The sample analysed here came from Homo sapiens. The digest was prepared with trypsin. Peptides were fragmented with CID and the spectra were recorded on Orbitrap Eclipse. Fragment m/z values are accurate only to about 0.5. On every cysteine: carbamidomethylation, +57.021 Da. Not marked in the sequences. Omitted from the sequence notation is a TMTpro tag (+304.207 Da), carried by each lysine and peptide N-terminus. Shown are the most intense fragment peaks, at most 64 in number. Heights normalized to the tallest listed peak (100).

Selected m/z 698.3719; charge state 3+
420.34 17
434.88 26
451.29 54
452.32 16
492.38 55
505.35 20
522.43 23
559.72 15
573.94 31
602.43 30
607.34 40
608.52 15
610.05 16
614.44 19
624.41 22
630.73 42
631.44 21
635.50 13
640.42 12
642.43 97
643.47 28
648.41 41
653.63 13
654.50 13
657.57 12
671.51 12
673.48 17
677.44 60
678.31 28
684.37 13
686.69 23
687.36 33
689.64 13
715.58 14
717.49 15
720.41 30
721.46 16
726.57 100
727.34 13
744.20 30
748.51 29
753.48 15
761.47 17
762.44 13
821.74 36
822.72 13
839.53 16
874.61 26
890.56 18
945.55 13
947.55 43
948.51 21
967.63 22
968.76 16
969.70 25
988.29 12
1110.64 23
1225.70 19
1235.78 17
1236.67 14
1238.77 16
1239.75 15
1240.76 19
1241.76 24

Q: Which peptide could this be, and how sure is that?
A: LSHPEDYGGLIFTSPR (high)

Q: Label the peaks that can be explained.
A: 607.34: y5, 720.41: y6, 890.56: y8, 947.55: y9, 1110.64: y10, 1225.70: y11, 726.57: y13²⁺, 505.35: b2, 642.43: b3, 434.88: b5²⁺, 492.38: b6²⁺, 573.94: b7²⁺, 602.43: b8²⁺, 630.73: b9²⁺, 687.36: b10²⁺, 744.20: b11²⁺, 624.41: b3-H2O, 614.44: a3, 608.52: y5 M+1, 643.47: b3 M+1, 948.51: y9 M+1

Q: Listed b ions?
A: b2, b3, b5, b6, b7, b8, b9, b10 and b11.

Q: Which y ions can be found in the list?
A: y5, y6, y8, y9, y10, y11 and y13.